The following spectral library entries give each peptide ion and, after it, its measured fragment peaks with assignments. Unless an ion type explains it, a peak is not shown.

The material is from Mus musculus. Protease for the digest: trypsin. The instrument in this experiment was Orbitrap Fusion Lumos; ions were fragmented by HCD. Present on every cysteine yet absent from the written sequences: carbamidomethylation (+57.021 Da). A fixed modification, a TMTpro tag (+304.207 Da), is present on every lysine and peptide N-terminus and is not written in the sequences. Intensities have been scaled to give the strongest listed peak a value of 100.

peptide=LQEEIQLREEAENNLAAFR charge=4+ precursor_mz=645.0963
101.0711 Th / 4 "imm(Q)"
102.0551 Th / 12 "imm(E)"
120.0809 Th / 6 "imm(F)"
158.0925 Th / 5 "y1-NH3"
175.1191 Th / 16 "y1"
229.0932 Th / 4 "NN internal"
241.0823 Th / 6 "EE-H2O internal"
259.0929 Th / 4 "EE internal"
305.1613 Th / 12 "y2-NH3"
305.2146 Th / 8 "whole tag"
322.1876 Th / 8 "y2"
376.1980 Th / 4 "y3-NH3"
390.3037 Th / 5 "a1"
393.2248 Th / 34 "y3"
418.2988 Th / 29 "b1"
447.2354 Th / 3 "y4-NH3"
464.2621 Th / 100 "y4"
546.3579 Th / 22 "b2"
577.3467 Th / 23 "y5"
657.8888 Th / 4 "b8++"
675.4015 Th / 22 "b3"
691.3898 Th / 9 "y6"
722.4119 Th / 3 "b9++"
758.3815 Th / 5 "y13-NH3++"
766.8946 Th / 5 "y13++"
786.9328 Th / 26 "b10++"
788.4077 Th / 6 "y7-NH3"
804.4437 Th / 34 "b4"
822.4451 Th / 16 "b11++"
830.9243 Th / 13 "y14++"
878.9549 Th / 11 "y15-NH3++"
886.9728 Th / 34 "b12++"
917.5302 Th / 6 "b5"
934.4747 Th / 3 "y8"
943.4813 Th / 6 "y16-NH3++"
943.9933 Th / 40 "b13++"
992.0063 Th / 3 "b14-H2O++"
992.5037 Th / 16 "b14-NH3++"
1001.0153 Th / 38 "b14++"
1007.9990 Th / 5 "y17-NH3++"
1016.5081 Th / 4 "y17++"
1045.5847 Th / 4 "b6"
How sure: almost certain, 99%

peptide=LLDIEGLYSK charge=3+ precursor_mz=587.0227
102.0549 Th / 10 "imm(E)"
136.0758 Th / 59 "imm(Y)"
243.1341 Th / 3 "IE internal"
305.2146 Th / 12 "whole tag"
351.2129 Th / 3 "y3++"
390.3033 Th / 4 "a1"
418.2988 Th / 20 "b1"
451.3210 Th / 48 "y1"
531.3845 Th / 15 "b2"
538.3530 Th / 100 "y2"
646.4102 Th / 89 "b3"
683.4091 Th / 4 "y3-H2O"
701.4166 Th / 61 "y3"
731.4990 Th / 4 "a4"
759.4940 Th / 41 "b4"
871.5228 Th / 5 "y5"
888.5351 Th / 16 "b5"
945.5584 Th / 97 "b6"
1030.6527 Th / 5 "a7"
1058.6461 Th / 18 "b7"
How sure: almost certain, 99%